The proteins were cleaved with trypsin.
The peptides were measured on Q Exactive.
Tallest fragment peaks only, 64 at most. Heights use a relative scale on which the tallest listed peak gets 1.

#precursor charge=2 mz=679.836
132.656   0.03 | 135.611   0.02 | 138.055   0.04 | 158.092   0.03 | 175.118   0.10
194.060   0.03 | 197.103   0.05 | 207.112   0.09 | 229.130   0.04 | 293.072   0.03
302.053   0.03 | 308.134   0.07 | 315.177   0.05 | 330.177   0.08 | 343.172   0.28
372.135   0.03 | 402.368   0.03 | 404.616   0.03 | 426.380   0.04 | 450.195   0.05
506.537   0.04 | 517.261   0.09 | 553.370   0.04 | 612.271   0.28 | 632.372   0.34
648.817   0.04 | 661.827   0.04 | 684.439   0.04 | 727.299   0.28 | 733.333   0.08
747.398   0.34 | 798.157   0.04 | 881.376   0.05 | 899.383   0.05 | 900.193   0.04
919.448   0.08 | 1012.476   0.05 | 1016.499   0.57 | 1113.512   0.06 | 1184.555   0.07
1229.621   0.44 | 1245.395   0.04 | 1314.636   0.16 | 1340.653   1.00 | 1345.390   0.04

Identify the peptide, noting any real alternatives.
EGRPGDDATLTAR
Certainty: very high, 99%

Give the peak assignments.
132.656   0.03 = n/a | 135.611   0.02 = n/a | 138.055   0.04 = n/a | 158.092   0.03 = y1-17 | 175.118   0.10 = y1
194.060   0.03 = n/a | 197.103   0.05 = n/a | 207.112   0.09 = n/a | 229.130   0.04 = y2-17 | 293.072   0.03 = n/a
302.053   0.03 = n/a | 308.134   0.07 = n/a | 315.177   0.05 = a3 | 330.177   0.08 = y3-17 | 343.172   0.28 = b3
372.135   0.03 = n/a | 402.368   0.03 = n/a | 404.616   0.03 = n/a | 426.380   0.04 = n/a | 450.195   0.05 = b9^2
506.537   0.04 = n/a | 517.261   0.09 = n/a | 553.370   0.04 = n/a | 612.271   0.28 = b6 | 632.372   0.34 = y6
648.817   0.04 = n/a | 661.827   0.04 = n/a | 684.439   0.04 = n/a | 727.299   0.28 = b7 | 733.333   0.08 = n/a
747.398   0.34 = y7 | 798.157   0.04 = n/a | 881.376   0.05 = b9-18 | 899.383   0.05 = b9 | 900.193   0.04 = n/a
919.448   0.08 = y9 | 1012.476   0.05 = b10 | 1016.499   0.57 = y10 | 1113.512   0.06 = b11 | 1184.555   0.07 = b12
1229.621   0.44 = y12 | 1245.395   0.04 = n/a | 1314.636   0.16 = n/a | 1340.653   1.00 = n/a | 1345.390   0.04 = n/a

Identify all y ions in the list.
y1, y6, y7, y9, y10 and y12.

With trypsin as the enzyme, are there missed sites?
The peptide contains none.

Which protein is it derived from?
Polyribonucleotide nucleotidyltransferase (pnp, Q99UJ8), residues 81 to 93.